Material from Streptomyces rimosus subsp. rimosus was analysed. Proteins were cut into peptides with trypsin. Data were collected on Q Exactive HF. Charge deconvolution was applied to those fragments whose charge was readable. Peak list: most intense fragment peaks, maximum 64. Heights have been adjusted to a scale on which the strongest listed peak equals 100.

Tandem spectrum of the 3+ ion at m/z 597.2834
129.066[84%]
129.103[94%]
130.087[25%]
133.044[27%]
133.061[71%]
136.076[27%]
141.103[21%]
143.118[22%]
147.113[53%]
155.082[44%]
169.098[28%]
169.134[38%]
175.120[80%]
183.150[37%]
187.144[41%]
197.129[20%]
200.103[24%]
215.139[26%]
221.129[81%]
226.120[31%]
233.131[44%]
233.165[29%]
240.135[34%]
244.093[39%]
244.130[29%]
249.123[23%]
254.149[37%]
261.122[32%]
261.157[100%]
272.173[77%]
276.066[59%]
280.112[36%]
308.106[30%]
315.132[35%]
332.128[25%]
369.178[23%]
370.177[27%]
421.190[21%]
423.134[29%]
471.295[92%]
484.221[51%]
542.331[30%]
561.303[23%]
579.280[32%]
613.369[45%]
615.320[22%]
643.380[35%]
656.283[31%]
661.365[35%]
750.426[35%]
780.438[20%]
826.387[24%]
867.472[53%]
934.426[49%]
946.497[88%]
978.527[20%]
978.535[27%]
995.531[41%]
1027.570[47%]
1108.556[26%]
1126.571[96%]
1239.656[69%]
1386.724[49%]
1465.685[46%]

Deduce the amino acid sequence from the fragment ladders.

Precursor (3+) at m/z 597.2834: neutral mass 1788.828 Da.

Series: y; read from: C-terminus; start: water plus a proton (19.018):
y1 147.113: +128.095 = K
y2 261.157: +114.044 = N
y4 471.295: +210.138 = possibly L/I + P (order not shown)
y5 542.331: +71.036 = A
y6 643.380: +101.049 = T
y7 780.438: +137.058 = H
y8 867.472: +87.034 = S
y9 995.531: +128.059 = Q
y10 1126.571: +131.040 = M
y11 1239.656: +113.085 = L/I
y12 1386.724: +147.068 = F
From the end of the y ladder to the whole peptide (MH+): 403.11 = a gap, not read here

Take a proton (1.007) as the start and read the b series from the N-terminus:
b? 129.066: +128.059 = possibly Q, or A + G (order not shown)
b? 244.093: +115.027 = D

From b 244.093, y 1386.724 and the neutral mass: 160.03 = C(+57.02)

Combined: <128.059>DC[Carbamidomethyl]FLMQSHTA<210.138>NK. These steps give only the mass of each gap. Each L may be isoleucine.

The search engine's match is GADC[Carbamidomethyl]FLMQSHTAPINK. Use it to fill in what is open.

The gap of 128.059 is GA, calculated 128.059.
The gap of 210.138 is PI, calculated 210.137.
Whole peptide: calculated 1788.829 Da, measured 1788.828.

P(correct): 99%
Fragment ions: b_2 129.066 | y_1-H2O 129.103 | y_1-NH3 130.087 | C(cam) immonium 133.044 | y_1 147.113 | b_3 244.093 | y_2-NH3 244.130 | y_2 261.157 | C[Carbamidomethyl]FL internal 421.190 | DC[Carbamidomethyl]F internal 423.134 | y_4 471.295 | y_5 542.331 | y_6 643.380 | y_7 780.438 | y_8 867.472 | y_9 995.531 | y_10-H2O 1108.556 | y_10 1126.571 | y_11 1239.656 | y_12 1386.724